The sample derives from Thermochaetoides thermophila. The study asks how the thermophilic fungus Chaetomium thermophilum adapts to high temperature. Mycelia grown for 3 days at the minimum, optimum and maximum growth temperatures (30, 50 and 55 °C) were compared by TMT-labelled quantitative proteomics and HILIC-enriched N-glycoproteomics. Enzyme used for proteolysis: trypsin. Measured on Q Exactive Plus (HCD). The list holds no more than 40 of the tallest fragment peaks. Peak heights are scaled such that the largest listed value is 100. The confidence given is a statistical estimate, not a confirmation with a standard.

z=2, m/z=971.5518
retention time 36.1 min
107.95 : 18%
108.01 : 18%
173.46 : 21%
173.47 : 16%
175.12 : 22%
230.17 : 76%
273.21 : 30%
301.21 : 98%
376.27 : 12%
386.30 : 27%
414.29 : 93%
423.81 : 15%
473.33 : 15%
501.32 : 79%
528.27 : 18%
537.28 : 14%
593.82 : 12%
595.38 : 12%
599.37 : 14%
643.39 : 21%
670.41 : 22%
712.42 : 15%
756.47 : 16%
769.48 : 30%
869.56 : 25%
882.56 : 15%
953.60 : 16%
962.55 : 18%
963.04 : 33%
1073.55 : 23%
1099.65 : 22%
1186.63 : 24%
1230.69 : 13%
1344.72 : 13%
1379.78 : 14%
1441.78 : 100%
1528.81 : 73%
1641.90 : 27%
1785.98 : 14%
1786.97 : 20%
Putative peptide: [TMT6plex]-AISPNMTELIGALVGAR
Chance of being right: 99%
Next best: none
Mods: a TMT 6/10/11-plex tag on the N-terminus | Error: -1.5 ppm | Matched intensity: 74% | Cleavages seen: 10 of 16 | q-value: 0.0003 | Taxon: Chaetomium thermophilum | Neutral mass: 1941.089 Da | Stretches of unproven order: T7-E8, G11-A16
Assigned peaks: y1 (175.12), whole tag (230.17), a1 (273.21), b1 (301.21), a2 (386.30), b2 (414.29), a3 (473.33), b3 (501.32), y7 (643.39), b5 (712.42), y8 (756.47), y9 (869.56), precursor-H2O 2+ (962.55), precursor-NH3 2+ (963.04), b8 (1073.55), y11 (1099.65), b9 (1186.63), y12 (1230.69), y13 (1344.72), y14 (1441.78), y15 (1528.81), y16 (1641.90)